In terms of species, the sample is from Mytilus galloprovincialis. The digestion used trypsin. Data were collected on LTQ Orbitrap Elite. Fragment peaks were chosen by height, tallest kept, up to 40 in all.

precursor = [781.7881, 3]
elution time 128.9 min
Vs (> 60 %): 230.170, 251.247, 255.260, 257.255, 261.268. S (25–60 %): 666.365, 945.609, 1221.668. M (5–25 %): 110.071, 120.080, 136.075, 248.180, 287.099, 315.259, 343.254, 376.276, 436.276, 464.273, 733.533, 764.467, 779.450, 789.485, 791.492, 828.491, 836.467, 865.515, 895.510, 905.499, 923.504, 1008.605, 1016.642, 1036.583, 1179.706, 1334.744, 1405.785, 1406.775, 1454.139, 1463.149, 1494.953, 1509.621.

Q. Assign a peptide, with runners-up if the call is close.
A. [TMT6plex]-SFTTIGSLQYAPDK[TMT6plex]K[TMT6plex]
Estimated confidence: 0.99

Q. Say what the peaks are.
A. 230.170 cleaved tag | 945.609 y4 | 666.365 b4 | 923.504 b7 | 905.499 b7-H2O | 1016.642 y5 | 733.533 y2 | 1036.583 b8 | 836.467 b6 | 376.276 y1 | 779.450 b5 | 136.075 immonium Y | 895.510 a7 | 1179.706 y6 | 120.080 immonium F | 464.273 b2 | 436.276 a2

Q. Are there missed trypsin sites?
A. Yes; the enzyme missed 1, after K14.

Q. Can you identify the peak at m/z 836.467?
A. The peak at m/z 836.467 belongs to b6, i.e. the first 6 residues (SFTTIG), charge 1+.